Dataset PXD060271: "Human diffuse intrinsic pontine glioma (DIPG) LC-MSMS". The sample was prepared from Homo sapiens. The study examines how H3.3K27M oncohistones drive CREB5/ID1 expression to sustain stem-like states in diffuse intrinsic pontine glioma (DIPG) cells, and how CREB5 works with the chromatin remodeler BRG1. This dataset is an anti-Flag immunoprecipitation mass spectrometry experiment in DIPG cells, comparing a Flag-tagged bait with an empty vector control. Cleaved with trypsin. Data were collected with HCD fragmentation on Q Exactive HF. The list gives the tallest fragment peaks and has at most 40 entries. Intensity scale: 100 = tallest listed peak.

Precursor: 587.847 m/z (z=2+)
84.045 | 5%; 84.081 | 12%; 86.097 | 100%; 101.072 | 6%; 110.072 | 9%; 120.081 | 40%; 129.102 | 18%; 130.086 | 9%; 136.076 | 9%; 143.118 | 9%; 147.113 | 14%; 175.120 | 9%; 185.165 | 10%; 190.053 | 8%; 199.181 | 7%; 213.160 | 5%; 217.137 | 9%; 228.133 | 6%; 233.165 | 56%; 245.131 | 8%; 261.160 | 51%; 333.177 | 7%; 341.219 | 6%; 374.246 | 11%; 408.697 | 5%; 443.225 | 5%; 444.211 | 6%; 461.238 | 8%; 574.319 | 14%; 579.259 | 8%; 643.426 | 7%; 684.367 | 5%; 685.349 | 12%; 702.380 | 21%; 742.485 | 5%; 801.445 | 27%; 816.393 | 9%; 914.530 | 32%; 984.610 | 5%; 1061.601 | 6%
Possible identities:
#1 LFLVQLQE(+57.02)K (90%)
Modified residues: carbamidomethylation on E8 | Matched intensity: 82% | Species: Homo sapiens | Residues whose order the peaks leave open: none
Matched peaks: immonium Q-NH3 (84.045), immonium K-NH3 (84.081), immonium L/I (86.097), immonium Q (101.072), immonium F (120.081), y1-H2O (129.102), y1-NH3 (130.086), y1 (147.113), int LV-CO (185.165), int LV (213.160), int VQ (228.133), a2 (233.165), b2 (261.160), y2 (333.177), int LVQ (341.219), b3 (374.246), y3-H2O (443.225), y3-NH3 (444.211), y3 (461.238), y4 (574.319), y5-H2O (684.367), y5-NH3 (685.349), y5 (702.380), y6 (801.445), y7 (914.530), y8 (1061.601)